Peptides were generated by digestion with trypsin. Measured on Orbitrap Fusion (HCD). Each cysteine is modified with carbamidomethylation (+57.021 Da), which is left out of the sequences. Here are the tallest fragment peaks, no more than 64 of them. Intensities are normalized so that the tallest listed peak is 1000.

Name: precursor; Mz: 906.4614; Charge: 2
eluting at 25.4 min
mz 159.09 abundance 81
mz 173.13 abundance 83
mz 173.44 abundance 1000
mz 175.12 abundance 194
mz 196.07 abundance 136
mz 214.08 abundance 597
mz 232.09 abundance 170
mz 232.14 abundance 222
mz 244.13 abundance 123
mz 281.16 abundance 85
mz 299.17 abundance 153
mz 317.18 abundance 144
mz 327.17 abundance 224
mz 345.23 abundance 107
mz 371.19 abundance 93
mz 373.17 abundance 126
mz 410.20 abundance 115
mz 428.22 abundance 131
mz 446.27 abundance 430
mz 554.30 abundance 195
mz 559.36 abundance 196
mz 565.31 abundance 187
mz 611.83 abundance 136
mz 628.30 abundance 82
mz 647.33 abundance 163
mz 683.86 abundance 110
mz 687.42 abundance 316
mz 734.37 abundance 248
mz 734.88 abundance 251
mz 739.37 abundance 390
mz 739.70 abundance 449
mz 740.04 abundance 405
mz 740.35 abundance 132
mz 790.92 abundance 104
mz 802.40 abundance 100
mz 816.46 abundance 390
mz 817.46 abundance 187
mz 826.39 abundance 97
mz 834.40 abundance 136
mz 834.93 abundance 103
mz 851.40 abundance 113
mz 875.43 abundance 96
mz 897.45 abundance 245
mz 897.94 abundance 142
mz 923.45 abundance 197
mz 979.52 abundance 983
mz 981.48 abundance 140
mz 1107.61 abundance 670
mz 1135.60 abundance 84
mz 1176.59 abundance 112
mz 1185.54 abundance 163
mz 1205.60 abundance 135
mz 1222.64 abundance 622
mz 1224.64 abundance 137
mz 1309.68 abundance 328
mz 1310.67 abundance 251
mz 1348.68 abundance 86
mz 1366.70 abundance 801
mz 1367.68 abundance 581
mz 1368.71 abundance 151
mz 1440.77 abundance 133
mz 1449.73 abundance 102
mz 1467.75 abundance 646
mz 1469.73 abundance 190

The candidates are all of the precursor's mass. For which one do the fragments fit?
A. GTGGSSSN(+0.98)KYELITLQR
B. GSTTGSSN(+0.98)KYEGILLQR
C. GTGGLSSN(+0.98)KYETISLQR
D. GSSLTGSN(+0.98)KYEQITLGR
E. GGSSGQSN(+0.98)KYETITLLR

D, i.e. GSSLTGSN(+0.98)KYEQITLGR.

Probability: 99%
Matched peaks: 175.12 [y1+], 214.08 [b3-H2O+], 232.09 [b3+], 232.14 [y2+], 327.17 [b4-H2O+], 371.19 [internal EQI], 428.22 [b5-H2O+], 446.27 [y4+], 559.36 [y5+], 611.83 [y10++], 683.86 [y12++], 687.42 [y6+], 734.37 [y13++], 734.88 [y13++ iso1], 790.92 [y14++], 816.46 [y7+], 897.45 [precursor-H2O++], 897.94 [precursor-NH3++], 979.52 [y8+], 1107.61 [y9+], 1205.60 [y10-NH3+], 1222.64 [y10+], 1309.68 [y11+], 1348.68 [y12-H2O+], 1366.70 [y12+], 1449.73 [y13-H2O+], 1467.75 [y13+]